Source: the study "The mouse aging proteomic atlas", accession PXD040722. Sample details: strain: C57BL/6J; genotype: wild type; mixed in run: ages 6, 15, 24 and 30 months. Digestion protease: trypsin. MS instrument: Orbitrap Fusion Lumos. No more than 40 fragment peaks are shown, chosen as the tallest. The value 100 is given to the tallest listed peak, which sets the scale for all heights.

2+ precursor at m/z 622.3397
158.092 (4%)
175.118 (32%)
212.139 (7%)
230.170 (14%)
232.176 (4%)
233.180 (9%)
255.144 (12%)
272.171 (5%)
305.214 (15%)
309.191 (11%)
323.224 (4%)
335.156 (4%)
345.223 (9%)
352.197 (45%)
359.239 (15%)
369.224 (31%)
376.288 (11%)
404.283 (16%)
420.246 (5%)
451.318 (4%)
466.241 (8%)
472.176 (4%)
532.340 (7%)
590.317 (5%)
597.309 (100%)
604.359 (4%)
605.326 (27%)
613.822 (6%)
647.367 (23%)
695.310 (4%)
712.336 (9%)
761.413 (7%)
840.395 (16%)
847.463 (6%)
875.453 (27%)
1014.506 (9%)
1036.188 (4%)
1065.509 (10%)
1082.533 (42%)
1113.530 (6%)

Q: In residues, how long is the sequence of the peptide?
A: Residue count: 9.

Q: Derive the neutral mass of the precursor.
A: Neutral mass: 1242.665 Da; formula: (m/z − 1.00728) × 2.

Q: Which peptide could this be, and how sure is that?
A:
1. [TMTpro]-VQDGGNPPR (99%)

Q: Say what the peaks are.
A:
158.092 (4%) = y1-NH3
175.118 (32%) = y1
212.139 (7%) = ?
230.170 (14%) = ?
232.176 (4%) = ?
233.180 (9%) = ?
255.144 (12%) = y2-NH3
272.171 (5%) = y2
305.214 (15%) = tag ion
309.191 (11%) = ?
323.224 (4%) = ?
335.156 (4%) = ?
345.223 (9%) = ?
352.197 (45%) = y3-NH3
359.239 (15%) = ?
369.224 (31%) = y3
376.288 (11%) = a1
404.283 (16%) = b1
420.246 (5%) = ?
451.318 (4%) = ?
466.241 (8%) = y4-NH3
472.176 (4%) = ?
532.340 (7%) = b2
590.317 (5%) = ?
597.309 (100%) = y6
604.359 (4%) = ?
605.326 (27%) = ?
613.822 (6%) = prec-NH3²⁺
647.367 (23%) = b3
695.310 (4%) = y7-NH3
712.336 (9%) = y7
761.413 (7%) = b5
840.395 (16%) = y8
847.463 (6%) = a6
875.453 (27%) = b6
1014.506 (9%) = ?
1036.188 (4%) = ?
1065.509 (10%) = ?
1082.533 (42%) = ?
1113.530 (6%) = ?